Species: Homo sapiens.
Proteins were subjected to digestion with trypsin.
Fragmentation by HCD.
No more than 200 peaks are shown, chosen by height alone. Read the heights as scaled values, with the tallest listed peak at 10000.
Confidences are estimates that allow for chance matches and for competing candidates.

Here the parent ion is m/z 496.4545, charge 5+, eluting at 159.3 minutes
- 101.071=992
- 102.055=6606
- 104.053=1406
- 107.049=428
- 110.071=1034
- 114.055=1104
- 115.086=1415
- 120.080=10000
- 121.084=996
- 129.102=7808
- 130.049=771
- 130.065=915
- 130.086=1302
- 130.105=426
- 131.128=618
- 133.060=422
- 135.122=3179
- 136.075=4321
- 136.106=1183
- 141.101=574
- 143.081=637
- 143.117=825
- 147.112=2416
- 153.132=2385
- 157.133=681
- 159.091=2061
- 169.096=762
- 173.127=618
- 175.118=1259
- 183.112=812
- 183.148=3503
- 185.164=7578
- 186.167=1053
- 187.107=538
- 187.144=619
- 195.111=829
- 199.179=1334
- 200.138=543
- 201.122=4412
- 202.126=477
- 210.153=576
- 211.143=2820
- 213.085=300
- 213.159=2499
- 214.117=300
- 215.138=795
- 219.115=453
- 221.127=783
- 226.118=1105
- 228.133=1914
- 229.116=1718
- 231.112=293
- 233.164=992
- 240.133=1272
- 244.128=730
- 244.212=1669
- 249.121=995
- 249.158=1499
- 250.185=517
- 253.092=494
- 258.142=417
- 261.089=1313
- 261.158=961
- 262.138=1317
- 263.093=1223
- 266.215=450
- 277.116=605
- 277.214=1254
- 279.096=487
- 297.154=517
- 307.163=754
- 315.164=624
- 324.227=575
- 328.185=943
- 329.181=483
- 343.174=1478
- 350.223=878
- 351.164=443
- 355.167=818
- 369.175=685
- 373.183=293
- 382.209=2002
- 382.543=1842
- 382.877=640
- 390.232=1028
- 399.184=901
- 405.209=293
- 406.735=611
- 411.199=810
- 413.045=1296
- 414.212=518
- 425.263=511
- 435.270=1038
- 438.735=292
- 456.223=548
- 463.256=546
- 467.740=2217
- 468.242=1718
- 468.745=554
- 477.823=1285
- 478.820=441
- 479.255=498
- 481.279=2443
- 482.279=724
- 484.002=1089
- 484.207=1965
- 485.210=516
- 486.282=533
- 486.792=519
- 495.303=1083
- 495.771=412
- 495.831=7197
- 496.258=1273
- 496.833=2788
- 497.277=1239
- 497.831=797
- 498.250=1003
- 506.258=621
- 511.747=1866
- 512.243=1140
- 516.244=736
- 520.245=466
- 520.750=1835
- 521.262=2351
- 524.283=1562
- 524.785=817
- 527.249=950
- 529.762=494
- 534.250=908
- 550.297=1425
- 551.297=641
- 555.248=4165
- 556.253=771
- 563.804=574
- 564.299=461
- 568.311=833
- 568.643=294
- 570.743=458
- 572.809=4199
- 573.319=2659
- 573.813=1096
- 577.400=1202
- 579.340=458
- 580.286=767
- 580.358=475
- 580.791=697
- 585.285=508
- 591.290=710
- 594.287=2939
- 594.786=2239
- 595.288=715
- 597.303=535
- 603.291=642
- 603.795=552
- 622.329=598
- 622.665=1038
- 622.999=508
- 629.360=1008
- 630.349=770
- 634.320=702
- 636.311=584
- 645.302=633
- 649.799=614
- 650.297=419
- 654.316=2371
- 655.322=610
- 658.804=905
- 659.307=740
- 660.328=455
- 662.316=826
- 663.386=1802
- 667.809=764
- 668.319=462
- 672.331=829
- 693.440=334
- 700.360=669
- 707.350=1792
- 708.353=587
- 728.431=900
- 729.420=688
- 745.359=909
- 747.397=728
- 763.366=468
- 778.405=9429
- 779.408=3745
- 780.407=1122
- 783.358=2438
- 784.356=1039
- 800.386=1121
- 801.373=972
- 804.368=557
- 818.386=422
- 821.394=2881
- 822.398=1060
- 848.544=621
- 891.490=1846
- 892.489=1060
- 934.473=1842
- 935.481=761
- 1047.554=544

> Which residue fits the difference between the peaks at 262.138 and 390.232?
For a gap of 128.094, the match is lysine (K), with residue mass 128.095.

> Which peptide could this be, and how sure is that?
ESREAVEKEFEPLLNWMKDK
Probability correct: 99%

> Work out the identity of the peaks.
120.080 -> imm(F), 129.102 -> y_1-18, 102.055 -> a_1, 572.809 -> y_9^2, 555.248 -> b_5-18, 594.287 -> b_10-18^2, 821.394 -> y_6, 783.358 -> b_7-18, 147.112 -> y_1, 654.316 -> b_6-18, 594.786 -> b_10-18^2 iso1, 467.740 -> y_7^2, 159.091 -> imm(W), 382.209 -> y_9^3, 484.207 -> b_4-18, 382.543 -> y_9^3 iso1, 934.473 -> y_7, 520.750 -> b_9-18^2, 707.350 -> y_5, 468.242 -> y_7^2 iso1, 524.283 -> y_8^2, 104.053 -> imm(M), 262.138 -> y_2, 130.086 -> y_1-17, 822.398 -> y_6 iso1, 784.356 -> b_7-18 iso1, 390.232 -> y_3, 121.084 -> imm(F) iso1, 801.373 -> b_7, 534.250 -> int EKEF, 658.804 -> b_11-18^2, 672.331 -> b_6, 355.167 -> b_3-18, 524.785 -> y_8^2 iso1, 411.199 -> y_6^2, 556.253 -> b_5-18 iso1, 667.809 -> b_11^2, 935.481 -> y_7 iso1, 659.307 -> b_11-18^2 iso1, 244.128 -> y_2-18, 595.288 -> b_10-18^2 iso2, 591.290 -> b_15^3, 603.291 -> b_10^2, 382.877 -> y_9^3 iso2, 655.322 -> b_6-18 iso1, 708.353 -> y_5 iso1, 324.227 -> int PLL, 563.804 -> y_9-18^2, 804.368 -> y_6-17, 468.745 -> y_7^2 iso2, 603.795 -> b_10^2 iso1, 1047.554 -> y_8, 187.107 -> y_3-17^2, 414.212 -> int LNW, 485.210 -> b_4-18 iso1, 373.183 -> b_3, 405.209 -> int KEF

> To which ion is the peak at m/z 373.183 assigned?
m/z 373.183 is b_3: the first 3 residues (ESR), charge 1+.